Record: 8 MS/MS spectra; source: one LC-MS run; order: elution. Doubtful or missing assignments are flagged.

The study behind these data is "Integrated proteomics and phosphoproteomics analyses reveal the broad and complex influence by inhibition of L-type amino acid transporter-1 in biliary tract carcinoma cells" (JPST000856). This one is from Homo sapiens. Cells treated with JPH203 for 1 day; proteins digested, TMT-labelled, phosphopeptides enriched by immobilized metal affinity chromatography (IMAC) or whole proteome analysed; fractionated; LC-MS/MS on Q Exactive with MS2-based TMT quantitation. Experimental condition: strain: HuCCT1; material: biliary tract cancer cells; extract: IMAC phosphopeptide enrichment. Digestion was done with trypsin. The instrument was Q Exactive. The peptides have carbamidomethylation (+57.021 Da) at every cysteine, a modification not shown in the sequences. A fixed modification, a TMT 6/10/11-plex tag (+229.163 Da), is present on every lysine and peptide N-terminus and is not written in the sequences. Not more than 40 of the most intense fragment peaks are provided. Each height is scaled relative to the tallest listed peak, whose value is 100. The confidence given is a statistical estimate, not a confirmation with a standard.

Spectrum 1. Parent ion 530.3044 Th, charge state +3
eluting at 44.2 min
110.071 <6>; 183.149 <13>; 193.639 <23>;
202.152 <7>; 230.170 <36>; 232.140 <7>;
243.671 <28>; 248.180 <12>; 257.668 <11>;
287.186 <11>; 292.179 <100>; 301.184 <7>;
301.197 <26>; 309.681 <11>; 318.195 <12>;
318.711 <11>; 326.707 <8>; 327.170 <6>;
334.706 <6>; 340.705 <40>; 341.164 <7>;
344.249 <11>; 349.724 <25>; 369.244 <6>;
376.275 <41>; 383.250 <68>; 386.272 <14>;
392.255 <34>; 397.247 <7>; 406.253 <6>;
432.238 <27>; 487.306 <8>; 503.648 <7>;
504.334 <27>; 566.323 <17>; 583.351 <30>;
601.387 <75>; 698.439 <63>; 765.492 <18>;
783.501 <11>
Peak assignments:
y1 +K 376.28
y2 +Q 504.33
y3 +P 601.39
y3²⁺ 301.20
y4 +P 698.44
y4²⁺ 349.72
b1 +R 386.27
b1²⁺ 193.64
b2²⁺ +Q 257.67
b3²⁺ +S(ph) 341.16
y2-NH3 487.31
b3-H3PO4 583.35
b3-H3PO4²⁺ 292.18
b4-H3PO4²⁺ 340.71
b5-H3PO4²⁺ 397.25
tag ion 230.17
Putative peptide: RQS(ph)PLPPQK
Confidence: 0.99
Protein match: Protein SET (SET, Q01105)

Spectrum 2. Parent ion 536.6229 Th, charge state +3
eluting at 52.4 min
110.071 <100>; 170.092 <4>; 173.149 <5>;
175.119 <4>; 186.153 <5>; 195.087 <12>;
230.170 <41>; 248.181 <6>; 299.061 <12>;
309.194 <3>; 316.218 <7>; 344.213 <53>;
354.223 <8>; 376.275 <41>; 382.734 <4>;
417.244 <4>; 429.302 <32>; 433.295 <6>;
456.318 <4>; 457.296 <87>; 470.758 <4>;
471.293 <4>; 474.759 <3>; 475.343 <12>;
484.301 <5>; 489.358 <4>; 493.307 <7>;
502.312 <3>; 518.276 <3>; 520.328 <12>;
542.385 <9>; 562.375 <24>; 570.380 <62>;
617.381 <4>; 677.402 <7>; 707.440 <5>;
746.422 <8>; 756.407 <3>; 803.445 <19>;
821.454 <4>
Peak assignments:
y1 +K 376.28
y2 +V 475.34
y3 +S 562.38
y4 +D 677.40
b1 +N 344.21
b2 +I 457.30
b3 +I 570.38
b4 +H 707.44
b4²⁺ 354.22
b5²⁺ +G 382.73
y5-H3PO4 746.42
y6-H3PO4 803.45
y7-H3PO4²⁺ 470.76
b6-H3PO4²⁺ 417.24
b7-H3PO4²⁺ 474.76
b8-H3PO4²⁺ 518.28
a1 316.22
a2 429.30
a3 542.39
int. HG 195.09
immonium H 110.07
tag ion 230.17
Putative peptide: NIIHGS(ph)DSVK
Confidence: 0.99

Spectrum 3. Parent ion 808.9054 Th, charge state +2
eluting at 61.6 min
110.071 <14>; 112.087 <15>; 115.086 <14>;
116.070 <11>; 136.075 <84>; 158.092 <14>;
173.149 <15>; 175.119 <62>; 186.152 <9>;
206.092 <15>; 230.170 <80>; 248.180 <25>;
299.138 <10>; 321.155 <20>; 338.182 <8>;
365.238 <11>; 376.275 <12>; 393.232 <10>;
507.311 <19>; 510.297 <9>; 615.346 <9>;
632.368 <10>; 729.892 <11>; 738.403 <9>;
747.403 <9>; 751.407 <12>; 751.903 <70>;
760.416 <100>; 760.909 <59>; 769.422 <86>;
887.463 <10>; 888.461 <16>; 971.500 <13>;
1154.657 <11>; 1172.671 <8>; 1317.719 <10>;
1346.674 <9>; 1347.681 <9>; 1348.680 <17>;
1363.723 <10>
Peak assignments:
y1 +R 175.12
y2 +Y 338.18
y7 887.46
b1 +Y 393.23
y1-NH3 158.09
y2-NH3 321.16
b3-H3PO4 632.37
a1 365.24
immonium R-NH3 112.09
immonium Y 136.08
tag ion 230.17
Putative peptide: YRT(ph)ITTAYYR
Confidence: 0.85
Runners-up: another sequence or form 0.15

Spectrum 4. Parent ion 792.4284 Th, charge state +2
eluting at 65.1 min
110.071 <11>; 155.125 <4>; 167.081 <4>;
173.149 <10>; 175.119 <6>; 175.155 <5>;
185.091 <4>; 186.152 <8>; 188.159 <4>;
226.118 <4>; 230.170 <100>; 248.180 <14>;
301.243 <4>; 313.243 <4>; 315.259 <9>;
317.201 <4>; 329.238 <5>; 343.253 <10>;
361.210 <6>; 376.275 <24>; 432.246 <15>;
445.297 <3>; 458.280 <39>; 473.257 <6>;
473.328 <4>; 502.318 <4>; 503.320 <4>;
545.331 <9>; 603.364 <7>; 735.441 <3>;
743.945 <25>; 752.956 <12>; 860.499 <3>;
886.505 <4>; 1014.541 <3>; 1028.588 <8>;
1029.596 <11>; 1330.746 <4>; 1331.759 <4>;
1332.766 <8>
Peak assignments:
y1 +K 376.28
b1 +L 343.25
b2 +D 458.28
y2-H3PO4 445.30
y3-H3PO4 502.32
y4-H3PO4 603.36
y7-H3PO4 860.50
y9-H3PO4 1028.59
a1 315.26
tag ion 230.17
Putative peptide: LDPAASVTGS(ph)K
Confidence: 0.90
Runners-up: LDPAASVT(ph)GSK 0.10
Protein match: Proliferation marker protein Ki-67 (MKI67, P46013)

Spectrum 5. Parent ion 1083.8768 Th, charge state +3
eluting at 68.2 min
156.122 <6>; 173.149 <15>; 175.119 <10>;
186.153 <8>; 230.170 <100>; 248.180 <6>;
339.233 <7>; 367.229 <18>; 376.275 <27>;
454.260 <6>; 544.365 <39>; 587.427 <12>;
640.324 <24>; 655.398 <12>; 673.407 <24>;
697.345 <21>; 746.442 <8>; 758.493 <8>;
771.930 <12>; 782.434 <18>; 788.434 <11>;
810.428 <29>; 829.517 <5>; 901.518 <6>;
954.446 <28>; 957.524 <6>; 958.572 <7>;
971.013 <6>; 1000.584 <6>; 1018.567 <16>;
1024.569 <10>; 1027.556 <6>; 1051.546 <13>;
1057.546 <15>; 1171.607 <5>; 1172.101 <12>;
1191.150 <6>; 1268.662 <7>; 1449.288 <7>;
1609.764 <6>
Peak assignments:
y1 +R 175.12
y10 954.45
y17 1609.76
b1 +H 367.23
b2 +S 454.26
b4 +AD 640.32
b5 +G 697.35
b6 +I 810.43
y24-H3PO4²⁺ 1171.61
b13-H3PO4²⁺ 771.93
a1 339.23
a6 782.43
tag ion 230.17
y24-H3PO4²⁺ 13C 1172.10
Putative peptide: HSADGIPPTVLRS(ph)PVGLSSDGISSSSSSSR
Confidence: 0.80
Runners-up: HSADGIPPT(ph)VLRSPVGLSSDGISSSSSSSR 0.10
Protein match: Cyclin-T2 (CCNT2, O60583)

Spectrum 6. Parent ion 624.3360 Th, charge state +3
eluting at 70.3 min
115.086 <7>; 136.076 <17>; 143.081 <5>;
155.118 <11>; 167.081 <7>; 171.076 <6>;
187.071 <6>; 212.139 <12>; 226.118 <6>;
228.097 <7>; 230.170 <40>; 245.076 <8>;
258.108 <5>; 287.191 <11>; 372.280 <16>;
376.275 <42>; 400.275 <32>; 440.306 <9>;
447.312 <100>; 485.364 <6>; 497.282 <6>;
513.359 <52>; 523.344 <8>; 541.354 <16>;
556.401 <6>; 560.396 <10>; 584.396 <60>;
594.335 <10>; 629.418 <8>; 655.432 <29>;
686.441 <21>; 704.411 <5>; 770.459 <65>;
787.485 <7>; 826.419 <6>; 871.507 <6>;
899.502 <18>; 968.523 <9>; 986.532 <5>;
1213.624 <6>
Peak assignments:
y1 +K 376.28
y2 +A 447.31
y3 +I 560.40
b1 +G 287.19
b2 +I 400.28
b3 +L 513.36
b4 +A 584.40
b5 +A 655.43
b6 +D 770.46
b7 +E 899.50
b8 +S 986.53
y4-H3PO4 629.42
y5-H3PO4 686.44
y6-H3PO4 787.49
b8-H2O 968.52
b11-H3PO4 1213.62
a2 372.28
a3 485.36
a4 556.40
a7 871.51
int. AA-CO 115.09
int. AA 143.08
int. AD 187.07
int. DE 245.08
int. AAD 258.11
tag ion 230.17
Putative peptide: GILAADESTGS(ph)IAK
Confidence: 0.95
Protein match: Fructose-bisphosphate aldolase A (ALDOA, P04075)

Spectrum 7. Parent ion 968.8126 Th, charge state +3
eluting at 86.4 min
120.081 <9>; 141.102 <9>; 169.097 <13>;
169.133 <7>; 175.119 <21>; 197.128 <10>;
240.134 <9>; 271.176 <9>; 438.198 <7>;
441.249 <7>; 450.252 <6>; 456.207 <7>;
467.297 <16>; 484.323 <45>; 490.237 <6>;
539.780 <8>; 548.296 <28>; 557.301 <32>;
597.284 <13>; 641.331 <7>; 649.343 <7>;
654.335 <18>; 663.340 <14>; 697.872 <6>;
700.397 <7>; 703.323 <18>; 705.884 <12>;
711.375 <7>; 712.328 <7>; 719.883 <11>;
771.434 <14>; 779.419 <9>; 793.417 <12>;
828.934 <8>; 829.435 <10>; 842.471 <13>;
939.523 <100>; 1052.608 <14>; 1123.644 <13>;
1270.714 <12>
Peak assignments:
y1 +R 175.12
y4 +PVI 484.32
y6 +SE 700.40
y7 +A 771.43
y8 +A 842.47
y9 +P 939.52
y10 +L 1052.61
y11 +A 1123.64
y12 +F 1270.71
y2-NH3 271.18
y4-NH3 467.30
b7-H3PO4²⁺ 490.24
b9-H3PO4²⁺ 597.28
b11-H3PO4²⁺ 712.33
int. PA-CO 141.10
int. PA 169.10
int. PV-CO 169.13
int. PV 197.13
int. PAA 240.13
int. PAASE 456.21
immonium F 120.08
Putative peptide: RRGSS(ph)GS(ph)VDETLFALPAASEPVIR
Confidence: 0.25
Runners-up: RRGS(ph)SGS(ph)VDETLFALPAASEPVIR 0.25; RRGS(ph)S(ph)GSVDETLFALPAASEPVIR 0.20; RRGSSGS(ph)VDET(ph)LFALPAASEPVIR 0.10; another sequence or form 0.20
Protein match: Reticulon-4 (RTN4, Q9NQC3)

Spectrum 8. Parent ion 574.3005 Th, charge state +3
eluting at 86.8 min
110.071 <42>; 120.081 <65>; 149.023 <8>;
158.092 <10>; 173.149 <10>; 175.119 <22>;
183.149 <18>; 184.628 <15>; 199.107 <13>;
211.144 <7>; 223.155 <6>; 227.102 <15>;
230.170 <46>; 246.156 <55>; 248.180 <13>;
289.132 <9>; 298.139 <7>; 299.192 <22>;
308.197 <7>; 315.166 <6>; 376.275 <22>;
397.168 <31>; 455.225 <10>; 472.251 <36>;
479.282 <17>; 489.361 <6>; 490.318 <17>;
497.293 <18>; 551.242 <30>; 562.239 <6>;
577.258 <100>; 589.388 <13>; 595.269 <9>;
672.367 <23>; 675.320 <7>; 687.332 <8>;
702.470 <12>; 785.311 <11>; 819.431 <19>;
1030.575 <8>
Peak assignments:
y1 +R 175.12
y2 +A 246.16
y4 +PE 472.25
y6 +SL 672.37
y7 +F 819.43
b1 +S(ph) 397.17
b3 +PT 595.27
y1-NH3 158.09
y4-NH3 455.23
b3-H3PO4 497.29
b3-H2O 577.26
int. PL-CO 183.15
int. PT 199.11
int. PL 211.14
int. PE 227.10
int. PEA 298.14
int. PPL 308.20
immonium F 120.08
tag ion 230.17
Putative peptide: S(ph)PTPPLFSLPEAR
Confidence: 0.99
Protein match: THO complex subunit 1 (THOC1, Q96FV9)